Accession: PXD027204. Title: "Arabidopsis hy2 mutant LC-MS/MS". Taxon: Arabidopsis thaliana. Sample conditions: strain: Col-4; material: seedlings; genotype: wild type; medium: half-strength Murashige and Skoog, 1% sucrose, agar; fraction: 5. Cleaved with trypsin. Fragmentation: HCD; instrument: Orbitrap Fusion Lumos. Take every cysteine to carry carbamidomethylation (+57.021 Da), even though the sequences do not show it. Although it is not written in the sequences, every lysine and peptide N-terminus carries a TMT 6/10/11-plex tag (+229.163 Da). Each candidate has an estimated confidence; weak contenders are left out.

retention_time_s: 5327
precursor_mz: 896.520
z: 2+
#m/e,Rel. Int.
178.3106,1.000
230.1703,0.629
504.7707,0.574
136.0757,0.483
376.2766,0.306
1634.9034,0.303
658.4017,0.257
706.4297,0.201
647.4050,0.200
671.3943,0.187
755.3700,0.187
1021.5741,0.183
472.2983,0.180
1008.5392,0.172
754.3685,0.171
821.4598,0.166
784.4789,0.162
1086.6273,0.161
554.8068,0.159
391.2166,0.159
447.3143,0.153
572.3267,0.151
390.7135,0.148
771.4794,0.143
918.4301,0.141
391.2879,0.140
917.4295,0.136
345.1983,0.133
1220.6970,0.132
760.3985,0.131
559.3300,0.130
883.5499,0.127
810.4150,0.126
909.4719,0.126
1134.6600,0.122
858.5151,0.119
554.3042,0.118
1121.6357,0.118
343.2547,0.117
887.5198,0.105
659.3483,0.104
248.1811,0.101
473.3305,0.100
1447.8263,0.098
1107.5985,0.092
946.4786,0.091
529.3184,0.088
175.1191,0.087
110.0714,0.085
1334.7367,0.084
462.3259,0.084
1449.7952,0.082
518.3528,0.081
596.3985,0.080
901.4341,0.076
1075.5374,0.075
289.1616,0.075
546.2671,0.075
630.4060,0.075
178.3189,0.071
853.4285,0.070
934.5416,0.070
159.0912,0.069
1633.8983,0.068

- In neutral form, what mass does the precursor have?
  It comes to 1791.025 Da, via (m/z − 1.00728) × 2.

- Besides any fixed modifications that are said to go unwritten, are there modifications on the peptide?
  None to report.

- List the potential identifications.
  DINVLVVGSTGYIGR
How sure: 90%

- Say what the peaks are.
  136.0757 immonium Y | 175.1191 y1 | 230.1703 tag ion | 345.1983 b1 | 504.7707 y10^2 | 572.3267 b3 | 671.3943 b4 | 784.4789 b5 | 810.4150 y8 | 883.5499 b6 | 887.5198 precursor-H2O^2 | 909.4719 y9 | 1008.5392 y10 | 1121.6357 y11 | 1220.6970 y12 | 1334.7367 y13 | 1447.8263 b12
Apparently also in the isolation window: LESVLSLDSTAAK, charge 2, m/z 896.53; its peaks: 376.2766 y1 | 447.3143 y2 | 472.2983 b2 | 518.3528 y3 | 559.3300 b3 | 658.4017 b4 | 706.4297 y5 | 771.4794 b5 | 821.4598 y6 | 858.5151 b6 | 934.5416 y7 | 1021.5741 y8 | 1086.6273 b8 | 1134.6600 y9 | 1449.7952 y12